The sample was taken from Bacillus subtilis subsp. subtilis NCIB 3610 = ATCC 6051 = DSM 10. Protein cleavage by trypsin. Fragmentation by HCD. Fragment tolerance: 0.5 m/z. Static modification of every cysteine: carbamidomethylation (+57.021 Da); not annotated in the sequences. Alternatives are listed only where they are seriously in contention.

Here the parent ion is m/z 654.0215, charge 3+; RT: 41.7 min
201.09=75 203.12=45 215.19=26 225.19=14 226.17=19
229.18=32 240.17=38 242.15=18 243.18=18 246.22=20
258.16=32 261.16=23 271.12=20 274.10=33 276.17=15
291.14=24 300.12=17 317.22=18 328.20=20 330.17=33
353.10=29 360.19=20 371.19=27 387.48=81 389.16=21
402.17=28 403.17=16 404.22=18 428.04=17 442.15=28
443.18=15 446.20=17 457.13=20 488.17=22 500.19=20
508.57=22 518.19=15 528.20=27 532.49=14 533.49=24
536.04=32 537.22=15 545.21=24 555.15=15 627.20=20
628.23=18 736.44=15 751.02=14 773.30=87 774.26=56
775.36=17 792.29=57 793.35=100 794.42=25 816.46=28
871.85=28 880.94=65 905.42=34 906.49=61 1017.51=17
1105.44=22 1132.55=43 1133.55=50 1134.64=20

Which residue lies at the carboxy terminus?
Residue: lysine (K).

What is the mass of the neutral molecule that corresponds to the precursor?
Computed: 1959.043 Da. Method: (m/z − 1.00728) × 3.

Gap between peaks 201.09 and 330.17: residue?
The observed gap, 129.08, agrees with the residue mass of glutamate (E), 129.04.

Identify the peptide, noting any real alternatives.
TVELQEKPYVPMVEAVK (prob. 0.99)

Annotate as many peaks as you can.
b(2) at 201.09, y(2) at 246.22, y(3)-NH3 at 300.12, y(3) at 317.22, b(3) at 330.17, y(7) 2+ at 387.48, y(4) at 446.20, y(9) 2+ at 518.19, y(5)-NH3 at 528.20, y(5) at 545.21, y(7) at 773.30, y(7) isotope at 774.26, y(15) 2+ at 880.94, y(10) at 1132.55

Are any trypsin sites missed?
Missed cleavages: none.

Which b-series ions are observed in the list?
b2 and b3.

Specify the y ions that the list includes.
y2, y3, y4, y5, y7, y9, y10 and y15.